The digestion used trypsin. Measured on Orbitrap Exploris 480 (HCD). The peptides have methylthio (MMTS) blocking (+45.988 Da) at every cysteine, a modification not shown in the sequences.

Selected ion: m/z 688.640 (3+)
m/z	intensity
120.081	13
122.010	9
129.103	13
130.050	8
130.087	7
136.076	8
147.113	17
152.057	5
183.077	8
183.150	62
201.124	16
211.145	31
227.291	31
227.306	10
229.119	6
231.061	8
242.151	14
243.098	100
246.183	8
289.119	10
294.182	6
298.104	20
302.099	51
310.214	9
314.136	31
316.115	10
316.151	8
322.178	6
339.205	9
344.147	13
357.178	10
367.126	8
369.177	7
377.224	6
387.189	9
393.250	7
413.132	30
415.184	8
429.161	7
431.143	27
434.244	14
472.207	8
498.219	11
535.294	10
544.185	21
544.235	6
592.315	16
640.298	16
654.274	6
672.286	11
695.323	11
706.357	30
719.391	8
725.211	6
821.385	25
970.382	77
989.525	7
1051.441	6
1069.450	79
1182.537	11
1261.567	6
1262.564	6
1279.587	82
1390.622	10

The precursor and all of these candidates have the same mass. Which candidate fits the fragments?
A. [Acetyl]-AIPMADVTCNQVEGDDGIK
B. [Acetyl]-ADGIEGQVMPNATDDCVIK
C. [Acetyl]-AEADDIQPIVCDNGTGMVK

C fits best. The matched b and y ions number 1 for A, 1 for B and 17 for C.

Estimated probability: 0.99
Labelled peaks: {"y1-18": 129.103, "y1-17": 130.087, "y1": 147.113, "int. PI-28": 183.150, "int. DI-28": 201.124, "int. PI": 211.145, "int. DI": 229.119, "int. DD": 231.061, "int. IQ": 242.151, "b2": 243.098, "y2": 246.183, "int. EAD-18": 298.104, "int. ADD": 302.099, "int. PIV": 310.214, "b3": 314.136, "int. EAD": 316.115, "int. IQP": 339.205, "int. DDI": 344.147, "int. DIQ": 357.178, "y3": 377.224, "int. ADDI": 415.184, "b4": 429.161, "int. EADD": 431.143, "y4": 434.244, "int. DDIQ": 472.207, "y5": 535.294, "b5": 544.185, "y6": 592.315, "y12^2": 640.298, "y13-18^2": 695.323, "y7": 706.357, "y8": 821.385, "y9": 970.382, "y10-18": 1051.441, "y10": 1069.450, "y11": 1182.537, "y12-18": 1261.567, "y12-17": 1262.564, "y12": 1279.587, "y13-17": 1390.622}